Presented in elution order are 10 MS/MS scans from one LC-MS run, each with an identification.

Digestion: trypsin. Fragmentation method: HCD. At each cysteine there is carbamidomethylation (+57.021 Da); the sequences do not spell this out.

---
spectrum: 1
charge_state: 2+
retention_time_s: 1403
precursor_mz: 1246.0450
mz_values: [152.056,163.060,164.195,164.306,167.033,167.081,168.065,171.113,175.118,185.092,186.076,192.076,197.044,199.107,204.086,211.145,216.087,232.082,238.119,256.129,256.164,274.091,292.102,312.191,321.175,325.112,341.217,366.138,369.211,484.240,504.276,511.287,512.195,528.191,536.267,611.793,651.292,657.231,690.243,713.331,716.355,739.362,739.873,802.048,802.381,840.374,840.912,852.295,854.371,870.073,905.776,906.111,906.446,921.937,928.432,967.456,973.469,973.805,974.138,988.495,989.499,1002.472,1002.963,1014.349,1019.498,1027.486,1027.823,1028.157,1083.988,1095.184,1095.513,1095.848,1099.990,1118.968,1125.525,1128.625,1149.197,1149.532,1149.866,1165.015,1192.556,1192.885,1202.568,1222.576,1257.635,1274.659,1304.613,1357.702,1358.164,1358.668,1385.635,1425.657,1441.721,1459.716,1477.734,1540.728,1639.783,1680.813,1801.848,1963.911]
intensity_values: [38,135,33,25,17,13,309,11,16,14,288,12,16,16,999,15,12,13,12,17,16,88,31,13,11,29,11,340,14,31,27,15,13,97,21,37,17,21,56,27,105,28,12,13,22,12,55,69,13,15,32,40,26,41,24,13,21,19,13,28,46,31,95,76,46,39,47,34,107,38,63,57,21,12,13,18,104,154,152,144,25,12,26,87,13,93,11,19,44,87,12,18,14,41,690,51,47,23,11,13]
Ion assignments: {"321.18": "y3", "536.27": "y5", "651.29": "y6", "1019.50": "y10", "256.16": "b3", "511.29": "b6", "1002.47": "y10-17", "168.07": "oxonium HexNAc-2H2O", "186.08": "oxonium HexNAc-H2O", "204.09": "oxonium HexNAc", "366.14": "oxonium HexHexNAc", "528.19": "oxonium Hex2HexNAc", "739.36": "Y1(2+)", "840.91": "Y2(2+)", "921.94": "Y3(2+)", "1002.96": "Y4(2+)", "1083.99": "Y5(2+)", "1274.66": "Y0", "1477.73": "Y1", "1680.81": "Y2", "167.08": "int PS-18", "185.09": "int PS", "211.15": "int IP", "238.12": "int PSA-18", "256.13": "int PSA", "369.21": "int AIPS", "484.24": "int PSALD"}
Peptide: AAIPSALDTNSSK plus an N-glycan near 1216 Da; its composition is open - 90%

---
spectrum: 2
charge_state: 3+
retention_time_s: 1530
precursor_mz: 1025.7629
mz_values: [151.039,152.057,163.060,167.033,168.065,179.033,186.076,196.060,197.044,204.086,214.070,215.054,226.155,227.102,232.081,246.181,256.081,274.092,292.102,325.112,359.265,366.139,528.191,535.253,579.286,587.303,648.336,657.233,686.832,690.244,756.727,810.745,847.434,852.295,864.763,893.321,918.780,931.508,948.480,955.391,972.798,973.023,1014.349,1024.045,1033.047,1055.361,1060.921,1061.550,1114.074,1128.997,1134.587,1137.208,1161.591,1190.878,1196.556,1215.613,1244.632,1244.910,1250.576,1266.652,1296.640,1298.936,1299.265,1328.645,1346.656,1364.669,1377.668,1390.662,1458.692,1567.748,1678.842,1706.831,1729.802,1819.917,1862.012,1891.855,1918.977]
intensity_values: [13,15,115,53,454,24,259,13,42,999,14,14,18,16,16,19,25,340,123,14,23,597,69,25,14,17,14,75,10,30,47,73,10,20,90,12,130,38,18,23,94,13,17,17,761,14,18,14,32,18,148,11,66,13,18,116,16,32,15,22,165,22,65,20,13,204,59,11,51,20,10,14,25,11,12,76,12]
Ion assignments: {"535.25": "y4", "648.34": "y5", "847.43": "y7", "948.48": "y8", "168.07": "oxonium HexNAc-2H2O", "186.08": "oxonium HexNAc-H2O", "204.09": "oxonium HexNAc", "274.09": "oxonium NeuAc-H2O", "292.10": "oxonium NeuAc", "366.14": "oxonium HexHexNAc", "528.19": "oxonium Hex2HexNAc", "657.23": "oxonium HexHexNAcNeuAc", "1161.59": "Y0", "1364.67": "Y1", "1567.75": "Y2", "1729.80": "Y3", "1891.86": "Y4"}
Peptide: N(+1913.68)VTAQICIDK - 90%
Calculated mass: 3074.2630 Da | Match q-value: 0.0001

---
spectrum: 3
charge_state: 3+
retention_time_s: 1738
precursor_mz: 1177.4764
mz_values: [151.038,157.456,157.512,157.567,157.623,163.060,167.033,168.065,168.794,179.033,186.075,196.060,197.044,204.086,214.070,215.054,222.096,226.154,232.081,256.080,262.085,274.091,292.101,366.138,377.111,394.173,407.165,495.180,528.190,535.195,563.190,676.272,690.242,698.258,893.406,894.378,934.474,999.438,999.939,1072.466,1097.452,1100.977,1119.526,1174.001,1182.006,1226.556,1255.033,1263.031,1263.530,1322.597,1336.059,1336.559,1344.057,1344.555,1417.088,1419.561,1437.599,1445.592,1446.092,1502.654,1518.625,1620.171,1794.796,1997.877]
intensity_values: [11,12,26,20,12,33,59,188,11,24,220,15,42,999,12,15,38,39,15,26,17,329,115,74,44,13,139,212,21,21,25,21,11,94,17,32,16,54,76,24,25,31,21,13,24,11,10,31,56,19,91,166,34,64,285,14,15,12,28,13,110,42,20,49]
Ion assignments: {"394.17": "y3", "894.38": "y8", "1119.53": "y10", "262.09": "b2", "377.11": "b3", "563.19": "b4", "676.27": "b5", "535.20": "a4", "168.07": "oxonium HexNAc-2H2O", "186.08": "oxonium HexNAc-H2O", "204.09": "oxonium HexNAc", "274.09": "oxonium NeuAc-H2O", "292.10": "oxonium NeuAc", "366.14": "oxonium HexHexNAc", "528.19": "oxonium Hex2HexNAc", "999.44": "Y1(2+)", "1072.47": "Y1+Fuc(2+)", "1100.98": "Y2(2+)", "1174.00": "Y2+Fuc(2+)", "1182.01": "Y3(2+)", "1263.03": "Y4(2+)", "1344.06": "Y5(2+)", "1794.80": "Y0", "1997.88": "Y1", "226.15": "int PK", "999.94": "Y1(2+) isotope", "1263.53": "Y4(2+) isotope", "1344.56": "Y5(2+) isotope"}
Peptide: TCDWLPKPN(+1735.63)MSASCK - 90%
Calculated mass: 3529.4192 Da | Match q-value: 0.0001

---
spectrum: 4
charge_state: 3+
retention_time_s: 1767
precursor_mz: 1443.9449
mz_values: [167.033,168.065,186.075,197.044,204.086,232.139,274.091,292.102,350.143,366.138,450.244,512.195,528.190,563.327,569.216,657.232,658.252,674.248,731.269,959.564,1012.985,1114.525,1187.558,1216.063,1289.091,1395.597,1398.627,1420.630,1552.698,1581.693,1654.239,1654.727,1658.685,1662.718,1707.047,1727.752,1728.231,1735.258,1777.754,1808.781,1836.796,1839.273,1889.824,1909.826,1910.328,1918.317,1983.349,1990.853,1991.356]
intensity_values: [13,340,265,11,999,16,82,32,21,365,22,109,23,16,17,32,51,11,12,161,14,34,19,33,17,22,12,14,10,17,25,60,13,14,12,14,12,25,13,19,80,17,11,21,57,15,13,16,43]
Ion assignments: {"232.14": "y2", "450.24": "y4", "563.33": "y5", "959.56": "y9", "168.07": "oxonium HexNAc-2H2O", "186.08": "oxonium HexNAc-H2O", "204.09": "oxonium HexNAc", "274.09": "oxonium NeuAc-H2O", "292.10": "oxonium NeuAc", "366.14": "oxonium HexHexNAc", "512.20": "oxonium HexHexNAcFuc", "528.19": "oxonium Hex2HexNAc", "657.23": "oxonium HexHexNAcNeuAc", "1012.99": "Y0(2+)", "1114.53": "Y1(2+)", "1187.56": "Y1+Fuc(2+)", "1216.06": "Y2(2+)", "1289.09": "Y2+Fuc(2+)"}
Peptide: SSCGKEN(+2303.84)TSDPSLVIAFGR via the M+1 peak - 90%
Calculated mass: 4327.8042 Da | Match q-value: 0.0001

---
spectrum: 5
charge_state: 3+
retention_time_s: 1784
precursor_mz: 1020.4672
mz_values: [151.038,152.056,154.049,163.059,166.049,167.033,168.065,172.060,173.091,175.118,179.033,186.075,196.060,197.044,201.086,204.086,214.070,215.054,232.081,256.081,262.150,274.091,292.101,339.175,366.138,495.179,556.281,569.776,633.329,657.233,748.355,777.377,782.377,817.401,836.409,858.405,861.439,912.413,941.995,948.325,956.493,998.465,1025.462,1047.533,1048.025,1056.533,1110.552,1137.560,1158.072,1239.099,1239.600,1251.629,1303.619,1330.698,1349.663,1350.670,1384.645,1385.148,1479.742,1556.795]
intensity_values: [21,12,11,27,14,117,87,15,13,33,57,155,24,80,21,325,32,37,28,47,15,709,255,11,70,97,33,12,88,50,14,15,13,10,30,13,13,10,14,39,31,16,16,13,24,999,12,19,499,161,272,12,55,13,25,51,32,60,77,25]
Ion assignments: {"175.12": "y1", "262.15": "y2", "633.33": "y6", "748.36": "y7", "861.44": "y8", "1330.70": "y12", "1556.80": "y14", "956.49": "y18(2+)", "201.09": "b2", "556.28": "b6", "782.38": "b8", "1025.46": "b10", "569.78": "b11(2+)", "1251.63": "b12", "1479.74": "b14", "173.09": "a2", "168.07": "oxonium HexNAc-2H2O", "186.08": "oxonium HexNAc-H2O", "204.09": "oxonium HexNAc", "274.09": "oxonium NeuAc-H2O", "292.10": "oxonium NeuAc", "366.14": "oxonium HexHexNAc", "657.23": "oxonium HexHexNAcNeuAc", "1056.53": "Y0(2+)", "1158.07": "Y1(2+)"}
Peptide: AEAGARPEENLILDAQATSR, carrying O-linked sugar of composition HexNAc1Hex1NeuAc2 (+947.323 Da) at an undetermined site - 90%

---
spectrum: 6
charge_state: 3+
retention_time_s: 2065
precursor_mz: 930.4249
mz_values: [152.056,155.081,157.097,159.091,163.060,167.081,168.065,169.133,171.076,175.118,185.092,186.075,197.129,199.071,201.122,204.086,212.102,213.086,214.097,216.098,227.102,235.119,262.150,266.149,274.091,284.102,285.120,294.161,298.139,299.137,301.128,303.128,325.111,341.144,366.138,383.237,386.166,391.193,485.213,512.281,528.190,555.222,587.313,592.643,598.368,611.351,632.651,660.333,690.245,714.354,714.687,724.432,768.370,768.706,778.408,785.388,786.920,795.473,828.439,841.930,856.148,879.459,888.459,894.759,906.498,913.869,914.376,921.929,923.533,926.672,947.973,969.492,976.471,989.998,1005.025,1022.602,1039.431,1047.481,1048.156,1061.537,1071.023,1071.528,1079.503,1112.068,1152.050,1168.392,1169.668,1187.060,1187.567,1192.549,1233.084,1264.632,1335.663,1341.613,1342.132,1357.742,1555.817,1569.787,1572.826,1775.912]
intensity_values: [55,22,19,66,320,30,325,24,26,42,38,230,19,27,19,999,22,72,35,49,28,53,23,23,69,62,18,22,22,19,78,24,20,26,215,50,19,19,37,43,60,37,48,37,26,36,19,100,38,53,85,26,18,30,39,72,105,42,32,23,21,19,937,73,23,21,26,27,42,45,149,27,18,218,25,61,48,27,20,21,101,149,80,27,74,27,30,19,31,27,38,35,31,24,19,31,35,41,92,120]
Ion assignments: {"383.24": "y3", "512.28": "y4", "611.35": "y5", "724.43": "y6", "795.47": "y7", "923.53": "y8", "1022.60": "y9", "1169.67": "y10", "1357.74": "y12", "216.10": "b2", "303.13": "b3", "906.50": "y8-17", "199.07": "b2-17", "285.12": "b3-18", "386.17": "b4-18", "168.07": "oxonium HexNAc-2H2O", "186.08": "oxonium HexNAc-H2O", "204.09": "oxonium HexNAc", "366.14": "oxonium HexHexNAc", "528.19": "oxonium Hex2HexNAc", "592.64": "Y1(3+)", "660.33": "Y2(3+)", "714.35": "Y3(3+)", "768.37": "Y4(3+)", "786.92": "Y0(2+)", "888.46": "Y1(2+)", "990.00": "Y2(2+)", "1071.02": "Y3(2+)", "1152.05": "Y4(2+)", "1233.08": "Y5(2+)", "1572.83": "Y0", "1775.91": "Y1", "714.69": "Y3(3+) isotope", "768.71": "Y4(3+) isotope", "1071.53": "Y3(2+) isotope"}
Peptide: TN(+1216.42)STFVQALVEHVK - 90%
Calculated mass: 2788.2536 Da | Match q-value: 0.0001

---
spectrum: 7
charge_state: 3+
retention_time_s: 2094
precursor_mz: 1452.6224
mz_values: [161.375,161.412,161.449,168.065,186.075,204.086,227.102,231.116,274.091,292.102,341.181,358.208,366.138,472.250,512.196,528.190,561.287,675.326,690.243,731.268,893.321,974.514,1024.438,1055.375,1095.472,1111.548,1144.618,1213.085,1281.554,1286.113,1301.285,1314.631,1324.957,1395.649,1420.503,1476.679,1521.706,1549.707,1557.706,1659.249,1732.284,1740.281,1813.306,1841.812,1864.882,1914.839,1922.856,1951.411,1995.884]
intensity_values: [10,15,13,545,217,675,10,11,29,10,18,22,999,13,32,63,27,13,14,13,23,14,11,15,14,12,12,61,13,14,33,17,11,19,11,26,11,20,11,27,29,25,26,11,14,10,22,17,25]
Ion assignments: {"358.21": "y3", "472.25": "y4", "231.12": "b2", "1024.44": "b10", "1095.47": "b11", "1281.55": "b12", "1864.88": "b18", "341.18": "y3-17", "168.07": "oxonium HexNAc-2H2O", "186.08": "oxonium HexNAc-H2O", "204.09": "oxonium HexNAc", "366.14": "oxonium HexHexNAc", "512.20": "oxonium HexHexNAcFuc", "528.19": "oxonium Hex2HexNAc", "1111.55": "Y0(2+)", "1213.09": "Y1(2+)", "1286.11": "Y1+Fuc(2+)", "1314.63": "Y2(2+)", "1395.65": "Y3(2+)", "1476.68": "Y4(2+)", "1557.71": "Y5(2+)"}
Peptide: VMYTTQGGGEAWGISVLNPNK, glycosylated (about 2134 Da of glycan, composition uncertain) - 90%

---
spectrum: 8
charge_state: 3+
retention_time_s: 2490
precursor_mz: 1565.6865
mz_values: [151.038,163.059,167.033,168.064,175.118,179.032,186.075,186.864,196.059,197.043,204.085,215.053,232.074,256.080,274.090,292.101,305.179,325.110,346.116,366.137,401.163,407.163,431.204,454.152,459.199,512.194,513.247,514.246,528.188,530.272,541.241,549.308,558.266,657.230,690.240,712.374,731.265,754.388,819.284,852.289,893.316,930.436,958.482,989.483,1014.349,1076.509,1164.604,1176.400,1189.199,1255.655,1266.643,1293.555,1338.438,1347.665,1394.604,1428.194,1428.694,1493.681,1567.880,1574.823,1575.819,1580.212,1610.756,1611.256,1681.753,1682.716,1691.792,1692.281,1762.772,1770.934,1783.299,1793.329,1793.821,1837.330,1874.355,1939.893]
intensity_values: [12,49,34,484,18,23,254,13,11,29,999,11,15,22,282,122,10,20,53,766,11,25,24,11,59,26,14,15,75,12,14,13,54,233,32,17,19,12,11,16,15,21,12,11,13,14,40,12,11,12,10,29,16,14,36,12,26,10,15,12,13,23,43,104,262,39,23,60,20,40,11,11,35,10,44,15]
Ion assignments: {"175.12": "y1", "549.31": "y4", "712.37": "y5", "989.48": "y7", "1076.51": "y8", "1293.56": "y10", "1394.60": "y11", "1493.68": "y12", "514.25": "b5", "930.44": "b9", "168.06": "oxonium HexNAc-2H2O", "186.08": "oxonium HexNAc-H2O", "204.09": "oxonium HexNAc", "366.14": "oxonium HexHexNAc", "512.19": "oxonium HexHexNAcFuc", "528.19": "oxonium Hex2HexNAc", "1189.20": "Y2(3+)", "1580.21": "Y0(2+)", "1681.75": "Y1(2+)", "1783.30": "Y2(2+)", "401.16": "int LDGD"}
Peptide: LLDGDLTSDPSYFQNVTGCSNYYNFLR carrying about 1534 Da of N-glycan of unsettled composition, taking the precursor as the M+2 isotope peak - 90%

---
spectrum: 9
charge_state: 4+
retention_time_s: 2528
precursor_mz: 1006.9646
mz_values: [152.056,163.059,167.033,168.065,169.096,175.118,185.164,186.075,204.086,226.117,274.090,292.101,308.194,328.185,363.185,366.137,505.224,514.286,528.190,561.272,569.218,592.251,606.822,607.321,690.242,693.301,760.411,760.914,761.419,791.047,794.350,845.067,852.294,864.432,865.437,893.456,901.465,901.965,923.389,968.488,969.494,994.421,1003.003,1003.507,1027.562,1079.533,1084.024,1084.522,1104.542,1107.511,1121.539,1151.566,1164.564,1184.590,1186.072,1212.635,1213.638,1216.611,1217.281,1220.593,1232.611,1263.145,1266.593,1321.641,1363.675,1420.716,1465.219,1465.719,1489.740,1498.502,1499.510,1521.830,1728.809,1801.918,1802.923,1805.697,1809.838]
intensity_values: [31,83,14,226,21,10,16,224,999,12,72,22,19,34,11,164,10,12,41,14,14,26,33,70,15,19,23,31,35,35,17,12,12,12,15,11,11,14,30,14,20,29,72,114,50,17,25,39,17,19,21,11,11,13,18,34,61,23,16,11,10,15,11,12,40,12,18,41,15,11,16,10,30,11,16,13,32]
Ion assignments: {"505.22": "y4", "592.25": "y5", "693.30": "y6", "794.35": "y7", "923.39": "y8", "994.42": "y9", "1107.51": "y10", "1220.59": "y11", "1321.64": "y12", "1420.72": "y13", "168.07": "oxonium HexNAc-2H2O", "186.08": "oxonium HexNAc-H2O", "204.09": "oxonium HexNAc", "366.14": "oxonium HexHexNAc", "528.19": "oxonium Hex2HexNAc", "1363.68": "Y1(2+)", "1465.22": "Y2(2+)", "1465.72": "Y2(2+) isotope"}
Peptide: ADDKFVNVTIVTILAETTSDNEK carrying about 1502 Da of N-glycan of unsettled composition - 90%

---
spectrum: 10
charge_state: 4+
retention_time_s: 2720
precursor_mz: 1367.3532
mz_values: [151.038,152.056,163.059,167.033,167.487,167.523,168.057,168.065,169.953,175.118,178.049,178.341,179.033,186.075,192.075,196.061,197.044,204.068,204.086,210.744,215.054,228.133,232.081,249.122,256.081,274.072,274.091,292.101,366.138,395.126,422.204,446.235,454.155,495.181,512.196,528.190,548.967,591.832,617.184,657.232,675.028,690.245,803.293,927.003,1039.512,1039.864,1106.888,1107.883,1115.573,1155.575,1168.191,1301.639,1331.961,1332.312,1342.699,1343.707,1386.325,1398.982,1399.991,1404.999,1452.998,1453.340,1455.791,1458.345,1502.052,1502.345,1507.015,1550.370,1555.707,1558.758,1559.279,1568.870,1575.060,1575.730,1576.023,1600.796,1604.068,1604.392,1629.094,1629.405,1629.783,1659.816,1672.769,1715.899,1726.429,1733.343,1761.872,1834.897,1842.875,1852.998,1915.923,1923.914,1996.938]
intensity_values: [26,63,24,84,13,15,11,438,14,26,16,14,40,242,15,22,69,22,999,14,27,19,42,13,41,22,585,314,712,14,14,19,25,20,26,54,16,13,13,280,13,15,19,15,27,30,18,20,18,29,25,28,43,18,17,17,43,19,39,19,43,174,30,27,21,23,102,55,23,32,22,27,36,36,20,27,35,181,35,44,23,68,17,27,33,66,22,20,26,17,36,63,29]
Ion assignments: {"175.12": "y1", "446.24": "y4", "1115.57": "y10", "1342.70": "y12", "1455.79": "y13", "1568.87": "y14", "1853.00": "y16", "927.00": "y16(2+)", "228.13": "b2", "168.07": "oxonium HexNAc-2H2O", "186.08": "oxonium HexNAc-H2O", "204.09": "oxonium HexNAc", "274.09": "oxonium NeuAc-H2O", "292.10": "oxonium NeuAc", "366.14": "oxonium HexHexNAc", "512.20": "oxonium HexHexNAcFuc", "528.19": "oxonium Hex2HexNAc", "657.23": "oxonium HexHexNAcNeuAc", "1106.89": "Y1(3+)", "1155.58": "Y1+Fuc(3+)", "1659.82": "Y1(2+)", "1343.71": "y12 isotope"}
Peptide: LN(+2350.83)WTAADQAYEHFIIQVQEANKVEAAR - 90%
Calculated mass: 5465.3827 Da | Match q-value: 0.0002